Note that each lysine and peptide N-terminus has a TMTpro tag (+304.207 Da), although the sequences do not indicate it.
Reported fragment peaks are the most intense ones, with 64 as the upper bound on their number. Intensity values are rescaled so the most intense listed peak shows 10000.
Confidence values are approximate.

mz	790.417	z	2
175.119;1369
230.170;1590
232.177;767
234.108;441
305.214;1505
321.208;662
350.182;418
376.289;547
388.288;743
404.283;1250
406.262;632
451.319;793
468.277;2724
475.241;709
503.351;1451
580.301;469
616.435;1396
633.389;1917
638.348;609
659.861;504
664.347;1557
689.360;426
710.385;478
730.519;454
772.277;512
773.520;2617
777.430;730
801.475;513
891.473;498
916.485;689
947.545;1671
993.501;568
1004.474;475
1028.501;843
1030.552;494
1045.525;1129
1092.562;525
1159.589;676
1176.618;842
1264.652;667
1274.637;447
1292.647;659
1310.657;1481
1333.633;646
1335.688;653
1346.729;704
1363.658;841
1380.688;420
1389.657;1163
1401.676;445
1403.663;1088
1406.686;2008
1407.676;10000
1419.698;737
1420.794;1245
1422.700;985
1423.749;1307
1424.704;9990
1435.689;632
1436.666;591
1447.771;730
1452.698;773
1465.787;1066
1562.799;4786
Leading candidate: TEELNREVATN
Estimated probability: 0.90
Matched intensity: 16%
Order not shown by the fragments: R6-E7
Fragment assignments: 234.108: y2+; 305.214: whole tag; 406.262: b1+; 580.301: b7-NH3++; 638.348: b8++; 664.347: b3+; 689.360: y6+; 777.430: b4+; 891.473: b5+; 916.485: y8+; 1028.501: y9-NH3+; 1030.552: b6-NH3+; 1045.525: y9+; 1159.589: b7-NH3+; 1176.618: b7+; 1346.729: b9+; 1447.771: b10+

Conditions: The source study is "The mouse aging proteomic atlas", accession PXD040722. The sample comes from Mus musculus. Recorded for this sample: strain: C57BL/6J; genotype: wild type; mixed in run: ages 6, 15, 24 and 30 months. Cleaved with trypsin. For these measurements the instrument was Orbitrap Fusion Lumos.